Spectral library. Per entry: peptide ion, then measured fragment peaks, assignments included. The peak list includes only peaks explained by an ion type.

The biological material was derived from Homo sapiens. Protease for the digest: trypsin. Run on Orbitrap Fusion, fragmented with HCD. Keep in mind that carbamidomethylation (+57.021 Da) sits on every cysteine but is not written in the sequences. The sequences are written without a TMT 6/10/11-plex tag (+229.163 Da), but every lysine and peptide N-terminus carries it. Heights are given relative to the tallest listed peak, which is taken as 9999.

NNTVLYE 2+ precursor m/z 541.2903
102.05 233 imm(E)
136.08 8422 imm(Y)
148.06 1871 y1
230.17 537 cleaved tag
249.16 1229 int(LY-CO)
277.15 624 int(LY)
293.11 174 y2-H2O
311.12 3664 y2
344.21 338 b1
458.26 810 b2
531.31 602 a3
559.30 5283 b3
630.38 1684 a4
640.36 718 b4-H2O
658.37 9999 b4
743.46 739 a5
754.43 196 b5-NH3
771.46 8046 b5
906.52 182 a6
934.52 515 b6
How sure: confident, 99%

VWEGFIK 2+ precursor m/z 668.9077
120.08 1796 imm(F)
159.09 817 imm(W)
230.17 9999 cleaved tag
301.24 2915 a1
329.24 5539 b1
376.28 8028 y1
489.36 2747 y2
515.32 1605 b2
616.36 650 a3
636.43 1098 y3
644.36 2865 b3
693.45 4268 y4
701.38 1237 b4
822.49 2538 y5
848.45 2532 b5
961.53 1501 b6
1008.57 8021 y6
How sure: confident, 99%

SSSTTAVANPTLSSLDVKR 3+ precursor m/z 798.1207
175.12 4006 y1
230.17 9999 cleaved tag
316.23 7333 y3++
592.31 2013 b4
631.44 1920 y3
672.91 8405 y10++
675.35 1808 b5-H2O
693.36 3195 b5
764.40 9409 b6
792.11 9633 prec-H2O+++
863.47 6424 b7
901.02 1976 y15++
934.51 5108 b8
946.58 3436 y6
1033.62 5973 y7
1048.54 6651 b9
1109.60 3551 b18++
1146.70 3534 y8
1344.80 7604 y10
1458.84 2037 y11
1529.87 2244 y12
How sure: confident, 99%

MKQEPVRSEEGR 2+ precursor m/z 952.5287
175.12 444 y1
230.17 719 cleaved tag
232.14 1180 y2
361.18 801 y3
577.26 349 y5
718.48 297 b2
772.43 331 b9++
836.96 222 b10++
837.46 374 b10++ M+1
846.53 286 b3
865.46 751 b11++
911.48 213 y8-H2O
912.46 314 y8-NH3
929.48 849 y8
943.52 2102 prec-H2O++
944.01 9999 prec-NH3++
947.58 216 a4
975.57 1570 b4
1327.79 229 b7
1328.79 237 b7 M+1
1543.87 228 b9
1644.91 220 a10
1672.92 1119 b10
1729.91 405 b11
1730.90 577 b11 M+1
How sure: confident, 99%

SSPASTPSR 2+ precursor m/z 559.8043
112.09 866 imm(R-NH3)
158.09 928 y1-NH3
175.12 6371 y1
230.17 6092 cleaved tag
245.12 744 y2-NH3
289.21 1293 a1
317.20 4062 b1
342.18 8489 y3-NH3
359.20 1875 y3
460.25 547 y4
550.80 9927 prec-H2O++
572.32 1567 b4
631.36 751 a5
641.35 874 b5-H2O
659.36 4066 b5
732.41 2518 a6
742.40 2024 b6-H2O
760.40 9999 b6
802.41 3215 y8
944.49 2905 b8
How sure: confident, 99%